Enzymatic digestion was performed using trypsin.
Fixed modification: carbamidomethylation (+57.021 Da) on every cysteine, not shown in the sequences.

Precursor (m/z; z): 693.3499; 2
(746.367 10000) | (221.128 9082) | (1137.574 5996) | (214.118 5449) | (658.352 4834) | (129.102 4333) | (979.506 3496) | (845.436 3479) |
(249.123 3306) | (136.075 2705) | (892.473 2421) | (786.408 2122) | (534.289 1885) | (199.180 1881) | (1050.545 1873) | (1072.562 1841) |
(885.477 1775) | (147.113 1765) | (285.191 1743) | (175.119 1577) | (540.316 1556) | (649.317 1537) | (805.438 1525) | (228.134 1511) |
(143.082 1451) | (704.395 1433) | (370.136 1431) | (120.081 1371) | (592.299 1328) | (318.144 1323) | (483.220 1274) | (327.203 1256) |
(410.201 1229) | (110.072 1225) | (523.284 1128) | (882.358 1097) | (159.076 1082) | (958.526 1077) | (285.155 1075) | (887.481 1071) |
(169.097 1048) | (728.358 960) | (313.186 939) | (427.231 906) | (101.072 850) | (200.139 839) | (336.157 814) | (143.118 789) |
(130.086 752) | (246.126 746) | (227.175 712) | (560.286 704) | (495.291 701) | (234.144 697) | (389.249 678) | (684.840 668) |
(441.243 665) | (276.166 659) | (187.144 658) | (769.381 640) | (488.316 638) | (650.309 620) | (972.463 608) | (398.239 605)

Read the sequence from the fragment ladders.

The uncharged mass of the precursor at m/z 693.3499 (2+) is 1384.685 Da.

The y ions, taken from the C-terminus, build up from water plus a proton (19.018):
y1 175.119: +156.101 = R
y2 276.166: +101.047 = T
y3 389.249: +113.083 = L/I
y4 488.316: +99.067 = V
y6 704.395: +216.079 = a mass that would fit D + T, or E + S
y7 805.438: +101.043 = T
y8 892.473: +87.035 = S
y9 979.506: +87.033 = S
y10 1050.545: +71.039 = A
y11 1137.574: +87.029 = S
Final y -> MH+: 248.12 = a mass that would fit F + T

b ladder as read from the N-terminus, with a proton (1.007) as the base:
b2 249.123: +248.116 = a mass that would fit F + T
b3 336.157: +87.034 = S

Combined: [248.116 Da]SASST[216.079 Da]VLTR. These steps give only the mass of each gap. Leu and Ile weigh the same, so both are written L.

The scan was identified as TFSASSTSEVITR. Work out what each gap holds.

TF weighs 248.116, for the gap of 248.116.
SE weighs 216.075, for the gap of 216.079.
The whole peptide comes to 1384.683 Da, against 1384.685 measured.

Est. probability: 99%
Assignments: imm. F at 120.081, y1 at 175.119, a2 at 221.128, b2 at 249.123, y2 at 276.166, b3-H2O at 318.144, b3 at 336.157, y3 at 389.249, y4 at 488.316, y11-H2O(2+) at 560.286, parent-NH3(2+) at 684.840, y6 at 704.395, y7 at 805.438, y8 at 892.473, y9 at 979.506, y10 at 1050.545, y11 at 1137.574